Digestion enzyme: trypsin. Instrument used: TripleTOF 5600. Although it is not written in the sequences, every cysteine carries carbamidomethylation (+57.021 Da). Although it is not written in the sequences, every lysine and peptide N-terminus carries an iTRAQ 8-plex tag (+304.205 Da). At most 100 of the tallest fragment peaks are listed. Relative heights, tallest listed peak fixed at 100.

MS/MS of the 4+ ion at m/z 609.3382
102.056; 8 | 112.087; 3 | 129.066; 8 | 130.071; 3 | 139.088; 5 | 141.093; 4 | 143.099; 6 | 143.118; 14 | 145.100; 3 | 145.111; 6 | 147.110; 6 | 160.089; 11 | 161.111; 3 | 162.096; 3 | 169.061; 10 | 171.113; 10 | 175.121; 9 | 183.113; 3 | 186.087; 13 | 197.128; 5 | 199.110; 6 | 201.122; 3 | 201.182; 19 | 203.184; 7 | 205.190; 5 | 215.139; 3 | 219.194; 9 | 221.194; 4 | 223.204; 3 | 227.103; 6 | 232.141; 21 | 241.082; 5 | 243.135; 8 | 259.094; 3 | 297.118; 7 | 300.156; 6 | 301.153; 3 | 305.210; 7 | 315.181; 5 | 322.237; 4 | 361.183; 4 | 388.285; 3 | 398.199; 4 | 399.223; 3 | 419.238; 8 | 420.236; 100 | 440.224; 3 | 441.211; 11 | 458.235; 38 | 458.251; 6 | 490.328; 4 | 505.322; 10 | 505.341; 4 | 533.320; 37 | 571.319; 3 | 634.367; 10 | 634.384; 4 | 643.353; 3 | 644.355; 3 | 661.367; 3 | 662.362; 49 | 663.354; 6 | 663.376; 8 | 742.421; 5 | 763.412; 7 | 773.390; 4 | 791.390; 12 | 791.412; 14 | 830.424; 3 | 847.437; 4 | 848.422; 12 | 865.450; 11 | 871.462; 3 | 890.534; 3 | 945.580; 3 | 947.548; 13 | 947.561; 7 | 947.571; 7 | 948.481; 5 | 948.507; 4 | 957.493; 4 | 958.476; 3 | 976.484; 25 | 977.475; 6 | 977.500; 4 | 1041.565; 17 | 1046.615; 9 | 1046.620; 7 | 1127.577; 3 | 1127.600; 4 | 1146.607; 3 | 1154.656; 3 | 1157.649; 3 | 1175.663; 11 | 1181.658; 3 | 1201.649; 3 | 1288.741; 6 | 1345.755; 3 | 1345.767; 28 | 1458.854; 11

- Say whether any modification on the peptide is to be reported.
  None to report.

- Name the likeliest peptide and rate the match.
  1. DLEEGQLGLEVGKPEGR | near certain

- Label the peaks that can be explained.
  175.121: y1 +R
232.141: y2 +G
361.183: y3 +E
458.235: y4 +P
890.534: y5 +K
947.561: y6 +G
1046.620: y7 +V
1175.663: y8 +E
1288.741: y9 +L
1345.767: y10 +G
1458.854: y11 +L
420.236: b1 +D
533.320: b2 +L
662.362: b3 +E
791.412: b4 +E
848.422: b5 +G
976.484: b6 +Q
1146.607: b8 +LG
440.224: y4-H2O
441.211: y4-NH3
1157.649: y8-H2O
644.355: b3-H2O
773.390: b4-H2O
830.424: b5-H2O
958.476: b6-H2O
505.322: a2
634.367: a3
763.412: a4
143.118: LG-CO internal
171.113: LG internal
186.087: GQ internal
227.103: PE internal
300.156: GLE internal
399.223: GLEV internal
490.328: GK internal
102.056: imm. E
112.087: imm. R-NH3
305.210: whole tag

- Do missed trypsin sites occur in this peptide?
  Zero missed sites.

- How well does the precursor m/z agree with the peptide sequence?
  Calculated m/z 609.3404 implies an error of -3.6 ppm.